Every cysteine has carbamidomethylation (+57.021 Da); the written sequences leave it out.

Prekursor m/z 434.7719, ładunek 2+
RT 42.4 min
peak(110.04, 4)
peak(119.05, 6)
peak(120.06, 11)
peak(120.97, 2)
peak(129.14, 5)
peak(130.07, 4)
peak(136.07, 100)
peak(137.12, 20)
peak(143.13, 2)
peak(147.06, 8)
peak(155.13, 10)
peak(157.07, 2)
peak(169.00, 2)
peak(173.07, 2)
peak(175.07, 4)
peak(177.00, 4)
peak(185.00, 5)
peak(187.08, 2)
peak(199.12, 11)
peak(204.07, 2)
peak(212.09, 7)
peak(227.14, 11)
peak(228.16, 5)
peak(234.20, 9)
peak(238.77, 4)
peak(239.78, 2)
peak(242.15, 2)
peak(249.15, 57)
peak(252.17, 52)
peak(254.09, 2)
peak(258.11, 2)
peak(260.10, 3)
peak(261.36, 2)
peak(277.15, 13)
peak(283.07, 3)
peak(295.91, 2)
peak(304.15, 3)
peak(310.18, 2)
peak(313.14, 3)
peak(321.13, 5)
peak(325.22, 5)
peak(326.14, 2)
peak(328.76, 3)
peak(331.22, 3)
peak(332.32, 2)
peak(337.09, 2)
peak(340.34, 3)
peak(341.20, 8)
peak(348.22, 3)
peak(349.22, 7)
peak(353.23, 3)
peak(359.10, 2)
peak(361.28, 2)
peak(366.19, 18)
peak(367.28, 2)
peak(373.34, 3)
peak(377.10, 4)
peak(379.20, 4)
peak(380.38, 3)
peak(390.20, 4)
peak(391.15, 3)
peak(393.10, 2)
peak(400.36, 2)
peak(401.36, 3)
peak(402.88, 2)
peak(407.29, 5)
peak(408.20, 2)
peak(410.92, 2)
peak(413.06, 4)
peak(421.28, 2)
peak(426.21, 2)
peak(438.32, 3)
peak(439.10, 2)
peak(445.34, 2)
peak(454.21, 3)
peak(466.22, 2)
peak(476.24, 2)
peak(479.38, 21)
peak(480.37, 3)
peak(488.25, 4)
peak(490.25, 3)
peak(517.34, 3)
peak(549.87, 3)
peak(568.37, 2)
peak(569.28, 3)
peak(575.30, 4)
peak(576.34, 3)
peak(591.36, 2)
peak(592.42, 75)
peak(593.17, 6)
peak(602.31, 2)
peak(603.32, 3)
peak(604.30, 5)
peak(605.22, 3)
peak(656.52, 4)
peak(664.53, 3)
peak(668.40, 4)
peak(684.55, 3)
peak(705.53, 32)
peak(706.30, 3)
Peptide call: YLLLNPK(+8.01), confident
Modified residues: a heavy SILAC label on K7
Molecular formula: C36[13C]6H69N7[15N]2O10
Monoisotopic mass: 867.5309 Da
Error: -1.9 ppm
Peak labels: 592.42 y5; 249.15 a2; 252.17 y2; 705.53 y6; 479.38 y4; 366.19 y3; 277.15 b2; 155.13 y1; 234.20 y2-H2O; 349.22 y3-NH3; 390.20 b3; 480.37 y4 13C; 348.22 y3-H2O; 367.28 y3 13C

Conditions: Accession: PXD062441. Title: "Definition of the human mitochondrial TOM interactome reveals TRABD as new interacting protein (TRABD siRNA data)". Organism(s): Homo sapiens. The proteins had been digested by trypsin. MS/MS on Orbitrap Ascend, fragmentation by HCD. Low-resolution MS/MS; allow 0.5 m/z on fragment masses.